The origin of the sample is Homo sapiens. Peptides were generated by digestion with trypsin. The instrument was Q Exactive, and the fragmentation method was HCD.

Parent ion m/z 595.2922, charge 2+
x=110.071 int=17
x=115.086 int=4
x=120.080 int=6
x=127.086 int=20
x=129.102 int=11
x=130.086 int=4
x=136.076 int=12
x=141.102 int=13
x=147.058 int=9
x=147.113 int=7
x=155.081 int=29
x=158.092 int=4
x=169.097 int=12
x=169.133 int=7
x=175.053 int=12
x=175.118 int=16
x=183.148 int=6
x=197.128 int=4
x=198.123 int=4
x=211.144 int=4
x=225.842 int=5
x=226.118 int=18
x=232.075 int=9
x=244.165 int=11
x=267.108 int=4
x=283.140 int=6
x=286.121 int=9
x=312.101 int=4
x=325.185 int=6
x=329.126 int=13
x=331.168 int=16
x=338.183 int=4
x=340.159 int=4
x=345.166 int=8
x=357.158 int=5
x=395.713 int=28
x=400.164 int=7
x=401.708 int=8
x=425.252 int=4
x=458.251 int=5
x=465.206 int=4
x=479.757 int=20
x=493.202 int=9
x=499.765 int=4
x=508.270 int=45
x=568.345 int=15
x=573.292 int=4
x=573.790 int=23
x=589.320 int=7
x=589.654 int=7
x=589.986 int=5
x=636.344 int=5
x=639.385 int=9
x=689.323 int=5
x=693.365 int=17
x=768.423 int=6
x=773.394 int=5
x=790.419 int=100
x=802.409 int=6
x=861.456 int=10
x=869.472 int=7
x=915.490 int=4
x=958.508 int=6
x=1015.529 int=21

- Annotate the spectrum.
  {"y7": 790.419, "y10(2+)": 508.270, "int(GP)": 155.081, "y7(2+)": 395.713, "y10": 1015.529, "int(GP-CO)": 127.086, "y9(2+)": 479.757, "int(GPA)": 226.118, "y6": 693.365, "y1": 175.118, "int(PA-CO)": 141.102, "b3": 329.126, "b1": 175.053, "Imm-Y": 136.076, "int(PA)": 169.097, "y8": 861.456, "b2": 232.075, "a1": 147.058, "b4": 400.164, "int(PGQ)": 283.140, "y9": 958.508, "y5": 636.344, "y7-NH3": 773.394, "y1-NH3": 158.092, "int(PGQG)": 340.159, "y2": 338.183}

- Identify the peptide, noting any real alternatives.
  [Carbamyl]-MGPAPGQGLYR (strong)

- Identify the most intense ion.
  m/z 790.419 represents y7, namely the last 7 residues (PGQGLYR), charge 1+.

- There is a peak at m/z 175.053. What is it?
  m/z 175.053 is due to b1, that is, the first residue (M), charge 1+.

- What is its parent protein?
  SWI/SNF-related matrix-associated actin-dependent regulator of chromatin subfamily D member 1 (SMARCD1, Q96GM5), residues 40 to 50.